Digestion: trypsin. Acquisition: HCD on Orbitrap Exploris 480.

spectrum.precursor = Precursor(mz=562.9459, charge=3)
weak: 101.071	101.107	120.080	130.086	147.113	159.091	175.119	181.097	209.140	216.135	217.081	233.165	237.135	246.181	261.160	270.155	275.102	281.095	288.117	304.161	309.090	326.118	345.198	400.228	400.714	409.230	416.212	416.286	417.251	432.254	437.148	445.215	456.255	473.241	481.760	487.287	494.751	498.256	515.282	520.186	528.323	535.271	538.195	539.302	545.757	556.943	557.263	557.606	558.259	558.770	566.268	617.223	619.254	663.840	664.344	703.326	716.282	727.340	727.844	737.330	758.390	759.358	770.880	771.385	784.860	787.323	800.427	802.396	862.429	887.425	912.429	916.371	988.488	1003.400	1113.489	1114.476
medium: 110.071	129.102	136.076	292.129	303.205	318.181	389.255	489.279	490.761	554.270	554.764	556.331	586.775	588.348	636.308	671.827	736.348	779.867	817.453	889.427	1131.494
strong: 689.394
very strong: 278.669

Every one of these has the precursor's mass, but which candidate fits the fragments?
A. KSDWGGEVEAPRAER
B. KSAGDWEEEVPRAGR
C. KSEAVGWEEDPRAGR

Option C.

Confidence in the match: 0.99
Fragment annotation:
101.107: a1
159.091: Imm-W
175.119: y1
216.135: b2
217.081: internal SE
270.155: y5-NH3 2+
278.669: y5 2+
288.117: internal SEA
416.212: b4
487.287: a5
498.256: b5-NH3
515.282: b5
539.302: y5-NH3
556.331: y5
556.943: p-H2O 3+
558.259: y9 2+
586.775: y10 2+
636.308: y11 2+
671.827: y12 2+
727.340: y13-H2O 2+
727.844: y13-H2O 2+ iso1
736.348: y13 2+
758.390: b7
779.867: y14 2+
887.425: b8
1113.489: b10-H2O
1114.476: b10-NH3
1131.494: b10